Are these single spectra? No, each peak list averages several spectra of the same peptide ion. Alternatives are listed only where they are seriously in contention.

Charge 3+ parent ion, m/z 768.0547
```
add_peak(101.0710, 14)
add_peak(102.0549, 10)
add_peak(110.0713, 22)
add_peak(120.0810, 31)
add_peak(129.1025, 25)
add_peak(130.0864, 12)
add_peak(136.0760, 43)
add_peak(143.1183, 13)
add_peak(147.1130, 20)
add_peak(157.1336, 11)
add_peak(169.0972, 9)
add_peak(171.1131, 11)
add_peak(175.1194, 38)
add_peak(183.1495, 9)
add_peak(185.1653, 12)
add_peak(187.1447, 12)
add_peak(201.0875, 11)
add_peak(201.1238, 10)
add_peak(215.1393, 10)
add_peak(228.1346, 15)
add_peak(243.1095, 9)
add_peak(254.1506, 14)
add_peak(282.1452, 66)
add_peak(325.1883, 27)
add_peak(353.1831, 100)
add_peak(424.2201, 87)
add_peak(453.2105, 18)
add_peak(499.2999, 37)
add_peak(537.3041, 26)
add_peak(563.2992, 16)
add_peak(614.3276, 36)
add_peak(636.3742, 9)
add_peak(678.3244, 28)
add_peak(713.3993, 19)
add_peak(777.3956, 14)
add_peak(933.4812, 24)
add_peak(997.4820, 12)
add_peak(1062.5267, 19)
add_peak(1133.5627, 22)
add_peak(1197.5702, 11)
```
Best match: Q(pyro)VAAALVQAGNVAEGYVN(deam)GM(ox)LAR 0.99
Elemental formula: C99H160N28O33S; Calculated mass: 2301.1423 Da; Protein match: Multiphosphoryl transfer protein (fruB, P69811); Species: Escherichia coli
What each peak is: 101.07 [imm(Q)] | 102.05 [imm(E)] | 136.08 [imm(Y)] | 143.12 [internal VA-CO] | 171.11 [internal VA] | 175.12 [y1] | 201.09 [internal AE] | 228.13 [internal VQ] | 243.11 [internal AGN] | 254.15 [a3] | 282.15 [b3] | 325.19 [a4] | 353.18 [b4] | 424.22 [b5] | 499.30 [y5-CH4SO] | 537.30 [b6] | 563.30 [y5] | 614.33 [y6-CH4SO] | 636.37 [b7] | 678.32 [y6] | 713.40 [y7-CH4SO] | 777.40 [y7] | 933.48 [y9-CH4SO] | 997.48 [y9] | 1062.53 [y10-CH4SO] | 1133.56 [y11-CH4SO] | 1197.57 [y11]

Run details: The sample was obtained from Escherichia coli. Fragmentation = HCD.